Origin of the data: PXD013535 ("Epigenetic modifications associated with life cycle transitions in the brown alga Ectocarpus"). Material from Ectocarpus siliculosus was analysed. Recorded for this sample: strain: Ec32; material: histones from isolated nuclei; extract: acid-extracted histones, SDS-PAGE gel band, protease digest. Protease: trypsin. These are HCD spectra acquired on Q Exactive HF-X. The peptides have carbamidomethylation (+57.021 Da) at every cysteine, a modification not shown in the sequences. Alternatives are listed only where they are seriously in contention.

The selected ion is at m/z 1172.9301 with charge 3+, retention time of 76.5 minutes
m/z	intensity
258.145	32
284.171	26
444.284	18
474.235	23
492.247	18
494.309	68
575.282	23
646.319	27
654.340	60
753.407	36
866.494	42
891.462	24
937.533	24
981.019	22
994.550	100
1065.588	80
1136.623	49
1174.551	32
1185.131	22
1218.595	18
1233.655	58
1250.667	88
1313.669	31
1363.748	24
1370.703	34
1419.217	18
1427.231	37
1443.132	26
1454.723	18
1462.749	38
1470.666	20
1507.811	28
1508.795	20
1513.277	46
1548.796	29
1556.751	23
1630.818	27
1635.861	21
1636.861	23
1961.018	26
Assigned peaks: 284.171 y2 +HK; 494.309 y4 +PL; 654.340 y5 +C; 753.407 y6 +V; 866.494 y7 +L; 937.533 y8 +A; 994.550 y9 +G; 1065.588 y10 +A; 1136.623 y11 +A; 1250.667 y12 +N; 1363.748 y13 +I; 1507.811 y15 +GS; 1635.861 y16 +Q; 1961.018 y19 +PLD; 981.019 y19 2+; 1185.131 y23 2+; 1233.655 y24 2+ +P; 1313.669 y25 2+ +C; 1427.231 y27 2+ +NI; 1462.749 y28 2+ +A; 1513.277 y29 2+ +T; 1548.796 y30 2+ +A; 258.145 b3 +GSI; 492.247 b5 +YA; 891.462 b9; 1556.751 b15; 474.235 b5-H2O; 575.282 b6-H2O; 646.319 b7-H2O; 1636.861 y16 13C
Top candidate: GSIYATANICPHLGTPLDQGSINAAGALVCPLHK
Confidence in the match: almost certain, 99%
Modifications: only the fixed ones | Molecular formula: C153H246N44O47S2 | Matched intensity: 83% | Species: Ectocarpus siliculosus | Observed mass: 3515.768 Da | Stretches of unproven order: G1-I3, N8-I9, H12-T15, P16-D18, G20-S21, P31-L32, H33-K34